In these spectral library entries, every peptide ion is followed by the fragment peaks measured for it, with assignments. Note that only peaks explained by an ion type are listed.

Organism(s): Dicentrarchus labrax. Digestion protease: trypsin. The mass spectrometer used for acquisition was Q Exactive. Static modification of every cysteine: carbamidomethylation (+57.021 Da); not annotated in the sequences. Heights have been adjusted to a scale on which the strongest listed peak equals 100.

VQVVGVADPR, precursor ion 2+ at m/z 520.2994
```
72.081 37.94 <imm(V)>
84.045 5.01 <imm(Q-NH3)>
175.119 6.40 <y1>
211.108 12.06 <b2-NH3>
228.134 62.45 <b2>
255.145 4.75 <y2-NH3>
272.171 100.00 <y2>
284.124 5.55 <int. ADP>
327.202 20.12 <b3>
614.325 8.94 <y6>
713.393 5.68 <y7>
812.460 9.09 <y8>
```
Conf.: near certain

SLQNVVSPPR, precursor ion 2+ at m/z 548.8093
```
84.045 33.33 <imm(Q-NH3)>
86.097 50.88 <imm(L/I)>
101.071 52.54 <imm(Q)>
173.128 80.03 <a2>
175.119 31.86 <y1>
201.123 30.52 <b2>
243.108 20.39 <int. QN>
352.198 14.86 <y3-NH3>
369.224 41.09 <y3>
439.745 16.50 <y8-H2O++>
443.225 15.76 <b4>
455.261 10.60 <int. LQNV>
456.256 70.12 <y4>
542.293 11.22 <b5>
555.324 100.00 <y5>
654.392 21.24 <y6>
768.435 38.09 <y7>
```
Conf.: near certain